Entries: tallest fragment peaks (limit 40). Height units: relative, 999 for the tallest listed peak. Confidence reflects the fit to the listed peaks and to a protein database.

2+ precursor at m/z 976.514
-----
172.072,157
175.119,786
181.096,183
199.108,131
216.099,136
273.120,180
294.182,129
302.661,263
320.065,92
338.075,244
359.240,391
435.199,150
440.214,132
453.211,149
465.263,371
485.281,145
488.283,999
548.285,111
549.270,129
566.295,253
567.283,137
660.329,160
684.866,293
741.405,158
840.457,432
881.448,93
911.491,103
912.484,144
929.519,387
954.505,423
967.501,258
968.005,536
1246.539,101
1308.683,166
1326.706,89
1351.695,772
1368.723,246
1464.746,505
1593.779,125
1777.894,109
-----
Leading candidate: GNTPTIPINDLRGDEAIR
Confidence in the match: high, 99%
Lower-ranked matches: n/a
Matched intensity: 75%
Cleavages seen: 9 of 17
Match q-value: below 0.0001
Species: Echinococcus multilocularis
Residues the ladder does not order: G1-N2, P4-T5, P7-D10, L11-R12, G13-D14, A16-I17
Assignments: b2 at 172.072, y1 at 175.119, int. TP-H2O at 181.096, int. TP at 199.108, int. NT at 216.099, b3 at 273.120, y3 at 359.240, int. PIND at 440.214, b5-H2O at 453.211, y4 at 488.283, b6-H2O at 566.295, b6-NH3 at 567.283, y6 at 660.329, y12^2 at 684.866, y13^2 at 741.405, y15^2 at 840.457, y8-NH3 at 912.484, y8 at 929.519, prec-H2O^2 at 967.501, prec-NH3^2 at 968.005, y12-NH3 at 1351.695, y12 at 1368.723, b14 at 1464.746, b15 at 1593.779, b17 at 1777.894

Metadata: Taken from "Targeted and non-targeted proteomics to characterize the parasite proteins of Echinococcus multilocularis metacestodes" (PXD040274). In terms of species, the sample is from Echinococcus multilocularis. Experimental condition: material: metacestode vesicle tissue; method: nanoLC C18, Q Exactive, data-dependent label-free. Digestion: trypsin. Fragmentation technique: HCD.